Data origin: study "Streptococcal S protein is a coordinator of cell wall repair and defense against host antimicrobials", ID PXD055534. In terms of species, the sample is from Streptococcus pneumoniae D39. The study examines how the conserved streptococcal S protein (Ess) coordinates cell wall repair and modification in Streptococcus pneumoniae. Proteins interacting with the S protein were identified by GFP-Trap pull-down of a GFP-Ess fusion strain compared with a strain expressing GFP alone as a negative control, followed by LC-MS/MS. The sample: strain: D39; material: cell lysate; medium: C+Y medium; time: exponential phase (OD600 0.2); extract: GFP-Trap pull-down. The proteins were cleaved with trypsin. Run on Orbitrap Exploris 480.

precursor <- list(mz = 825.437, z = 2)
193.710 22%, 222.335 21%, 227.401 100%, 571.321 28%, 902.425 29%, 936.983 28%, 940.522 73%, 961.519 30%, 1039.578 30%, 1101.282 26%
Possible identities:
1) LGYNYVQLQPIADR: 60%
Neutral mass: 1648.859 Da
Labelled peaks:
571.321	y5
940.522	y8
1039.578	y9